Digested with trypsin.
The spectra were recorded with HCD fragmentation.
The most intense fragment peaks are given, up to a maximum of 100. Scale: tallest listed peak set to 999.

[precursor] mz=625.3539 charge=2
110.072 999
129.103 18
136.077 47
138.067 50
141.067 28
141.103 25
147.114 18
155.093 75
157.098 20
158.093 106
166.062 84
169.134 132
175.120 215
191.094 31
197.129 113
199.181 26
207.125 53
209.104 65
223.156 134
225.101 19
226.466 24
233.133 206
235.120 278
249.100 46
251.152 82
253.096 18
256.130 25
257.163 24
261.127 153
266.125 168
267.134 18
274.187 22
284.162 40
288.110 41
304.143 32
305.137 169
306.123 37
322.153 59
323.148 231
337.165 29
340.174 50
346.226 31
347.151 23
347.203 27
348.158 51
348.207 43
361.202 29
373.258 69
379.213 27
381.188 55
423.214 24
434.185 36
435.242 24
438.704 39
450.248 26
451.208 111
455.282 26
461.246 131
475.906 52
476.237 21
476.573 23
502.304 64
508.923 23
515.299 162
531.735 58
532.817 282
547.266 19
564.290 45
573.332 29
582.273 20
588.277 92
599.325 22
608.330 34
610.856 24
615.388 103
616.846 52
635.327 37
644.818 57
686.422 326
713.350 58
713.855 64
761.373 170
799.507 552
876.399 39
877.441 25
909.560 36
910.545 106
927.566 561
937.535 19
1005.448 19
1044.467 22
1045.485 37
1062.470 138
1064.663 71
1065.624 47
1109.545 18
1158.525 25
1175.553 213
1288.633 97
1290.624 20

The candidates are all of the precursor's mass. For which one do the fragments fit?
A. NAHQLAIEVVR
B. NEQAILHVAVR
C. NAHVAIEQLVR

A, namely NAHQLAIEVVR.

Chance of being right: 99%
Identified fragments: 110.07 immonium H, 158.09 a2, 175.12 y1, 209.10 internal-AH, 257.16 y2-NH3, 266.13 internal-HQ, 274.19 y2, 305.14 b3-H2O, 306.12 b3-NH3, 323.15 b3, 337.17 internal-AHQ, 373.26 y3, 379.21 internal-HQL, 423.21 a4, 434.19 b4-NH3, 450.25 internal-AHQL, 451.21 b4, 455.28 y8-H2O^2, 502.30 y4, 532.82 y9^2, 547.27 b5-NH3, 564.29 b5, 615.39 y5, 616.85 parent-NH3^2, 635.33 b6, 686.42 y6, 799.51 y7, 909.56 y8-H2O, 910.55 y8-NH3, 927.57 y8